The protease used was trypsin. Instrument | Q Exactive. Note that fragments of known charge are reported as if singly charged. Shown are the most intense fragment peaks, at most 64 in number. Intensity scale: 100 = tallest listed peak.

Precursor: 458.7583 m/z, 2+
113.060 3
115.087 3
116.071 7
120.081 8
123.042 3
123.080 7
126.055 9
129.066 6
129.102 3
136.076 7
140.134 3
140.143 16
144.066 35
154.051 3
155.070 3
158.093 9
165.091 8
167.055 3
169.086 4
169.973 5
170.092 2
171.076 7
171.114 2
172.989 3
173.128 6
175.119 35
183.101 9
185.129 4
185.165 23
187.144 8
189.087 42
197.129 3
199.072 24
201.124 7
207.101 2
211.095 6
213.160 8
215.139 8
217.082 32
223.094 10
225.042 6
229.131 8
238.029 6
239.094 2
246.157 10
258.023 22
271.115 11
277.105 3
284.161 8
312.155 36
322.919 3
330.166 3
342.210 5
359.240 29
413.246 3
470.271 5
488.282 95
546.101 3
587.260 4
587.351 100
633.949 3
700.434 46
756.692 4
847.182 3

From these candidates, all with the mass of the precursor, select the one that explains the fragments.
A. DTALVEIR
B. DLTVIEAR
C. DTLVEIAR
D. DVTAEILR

Choose C, DTLVEIAR.

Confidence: 99%
Identified fragments: [(587.351, "y5"), (488.282, "y4"), (700.434, "y6"), (189.087, "a2"), (312.155, "b3-H2O"), (175.119, "y1"), (217.082, "b2"), (359.240, "y3"), (199.072, "b2-H2O"), (185.165, "internal-LV-CO"), (246.157, "y2"), (158.093, "y1-NH3"), (229.131, "y2-NH3"), (213.160, "internal-LV"), (187.144, "internal-TL-CO"), (215.139, "internal-TL"), (470.271, "y4-H2O"), (342.210, "y3-NH3"), (185.129, "internal-IA"), (330.166, "b3"), (197.129, "internal-TL-H2O")]